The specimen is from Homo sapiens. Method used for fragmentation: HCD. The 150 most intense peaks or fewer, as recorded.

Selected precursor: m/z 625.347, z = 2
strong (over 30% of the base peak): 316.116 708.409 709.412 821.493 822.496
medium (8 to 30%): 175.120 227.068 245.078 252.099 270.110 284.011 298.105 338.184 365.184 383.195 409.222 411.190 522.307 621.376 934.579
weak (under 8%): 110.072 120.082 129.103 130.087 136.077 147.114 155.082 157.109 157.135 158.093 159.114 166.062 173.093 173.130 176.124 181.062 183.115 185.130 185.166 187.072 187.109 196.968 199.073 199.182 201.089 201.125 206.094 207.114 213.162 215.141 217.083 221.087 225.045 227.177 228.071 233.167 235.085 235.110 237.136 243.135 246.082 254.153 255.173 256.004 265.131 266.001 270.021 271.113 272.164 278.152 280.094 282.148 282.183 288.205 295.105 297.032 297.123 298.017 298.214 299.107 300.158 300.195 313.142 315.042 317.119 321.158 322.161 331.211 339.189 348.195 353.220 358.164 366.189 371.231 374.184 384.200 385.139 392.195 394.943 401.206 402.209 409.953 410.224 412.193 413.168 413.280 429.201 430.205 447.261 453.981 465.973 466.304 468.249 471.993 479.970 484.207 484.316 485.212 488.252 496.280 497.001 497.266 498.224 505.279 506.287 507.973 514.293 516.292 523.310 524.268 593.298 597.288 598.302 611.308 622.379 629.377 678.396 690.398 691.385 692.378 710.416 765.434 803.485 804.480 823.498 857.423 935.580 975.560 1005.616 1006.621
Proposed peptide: EDAIISVLAYR (secure, 99%)
Mods: none
Theoretical neutral mass: 1248.6714 Da
Share of listed intensity explained: 76%
Bond coverage: 9 of 10
From protein: Annexin A4 (ANXA4, P09525)
Location: 34-44
Measured neutral mass: 1248.679 Da
Order not shown by the fragments: E1-D2
Peak assignments:
- 136.077: Imm-Y
- 157.109: y1-H2O
- 157.135: int AI-CO
- 158.093: y1-NH3
- 159.114: int SV-CO
- 173.130: int IS-CO
- 175.120: y1
- 176.124: y1 13C
- 183.115: int IS-H2O
- 185.130: int AI
- 185.166: int VL-CO
- 187.072: int DA
- 187.109: int SV
- 199.182: int II-CO
- 201.125: int IS
- 207.114: int AY-CO
- 213.162: int VL
- 217.083: a2
- 227.068: b2-H2O
- 227.177: int II
- 228.071: b2-H2O 13C
- 235.110: int AY
- 245.078: b2
- 246.082: b2 13C
- 282.183: int ISV-H2O
- 298.105: b3-H2O
- 298.214: int AII
- 299.107: b3-H2O 13C
- 300.158: int DAI
- 300.195: int ISV
- 316.116: b3
- 317.119: b3 13C
- 321.158: y2-NH3
- 322.161: y2-NH3 13C
- 338.184: y2
- 339.189: y2 13C
- 348.195: int LAY
- 371.231: int SVLA
- 392.195: y3-NH3
- 401.206: a4
- 402.209: a4 13C
- 409.222: y3
- 410.224: y3 13C
- 411.190: b4-H2O
- 412.193: b4-H2O 13C
- 413.280: int IISV
- 429.201: b4
- 430.205: b4 13C
- 447.261: int VLAY
- 505.279: y4-NH3
- 506.287: y4-NH3 13C
- 522.307: y4
- 523.310: y4 13C
- 611.308: b6-H2O
- 621.376: y5
- 622.379: y5 13C
- 690.398: y6-H2O
- 691.385: y6-NH3
- 708.409: y6
- 709.412: y6 13C
- 710.416: y6 13C2
- 803.485: y7-H2O
- 821.493: y7
- 822.496: y7 13C
- 823.498: y7 13C2
- 934.579: y8
- 935.580: y8 13C
- 1005.616: y9
- 1006.621: y9 13C